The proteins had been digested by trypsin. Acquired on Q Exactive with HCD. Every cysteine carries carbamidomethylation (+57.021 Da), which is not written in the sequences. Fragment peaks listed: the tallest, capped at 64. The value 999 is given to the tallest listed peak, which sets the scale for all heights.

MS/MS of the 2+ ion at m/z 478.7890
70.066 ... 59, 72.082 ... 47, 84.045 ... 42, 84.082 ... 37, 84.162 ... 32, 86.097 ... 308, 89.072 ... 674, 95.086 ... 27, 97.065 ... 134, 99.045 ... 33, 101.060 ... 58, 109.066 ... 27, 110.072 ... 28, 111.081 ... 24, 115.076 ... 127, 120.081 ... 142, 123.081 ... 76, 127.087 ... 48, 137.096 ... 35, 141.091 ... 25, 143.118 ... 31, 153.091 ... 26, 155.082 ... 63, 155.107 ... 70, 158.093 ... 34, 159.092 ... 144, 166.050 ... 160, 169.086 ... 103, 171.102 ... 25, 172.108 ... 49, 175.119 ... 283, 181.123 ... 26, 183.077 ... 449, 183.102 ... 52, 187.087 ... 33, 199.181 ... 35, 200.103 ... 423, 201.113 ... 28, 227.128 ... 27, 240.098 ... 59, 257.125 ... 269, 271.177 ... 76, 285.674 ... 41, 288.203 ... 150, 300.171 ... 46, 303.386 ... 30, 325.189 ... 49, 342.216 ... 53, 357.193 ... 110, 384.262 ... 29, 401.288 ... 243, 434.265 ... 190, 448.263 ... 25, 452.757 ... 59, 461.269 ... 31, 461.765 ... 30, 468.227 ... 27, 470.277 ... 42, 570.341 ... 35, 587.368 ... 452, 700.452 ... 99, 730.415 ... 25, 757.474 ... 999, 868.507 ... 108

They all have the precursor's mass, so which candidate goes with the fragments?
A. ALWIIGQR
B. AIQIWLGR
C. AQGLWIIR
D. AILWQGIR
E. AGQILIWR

The peptide is AQGLWIIR (C).

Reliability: high, 99%
Peak annotations:
84.045  imm. Q-NH3
86.097  imm. L/I
158.093  y1-NH3+
159.092  imm. W
172.108  a2+
175.119  y1+
183.077  b2-NH3+
200.103  b2+
240.098  b3-NH3+
257.125  b3+
271.177  y2-NH3+
285.674  y4-NH3++
288.203  y2+
300.171  int LW
342.216  y5-NH3++
357.193  int GLW
384.262  y3-NH3+
401.288  y3+
470.277  p-NH3++
570.341  y4-NH3+
587.368  y4+
700.452  y5+
757.474  y6+
868.507  y7-NH3+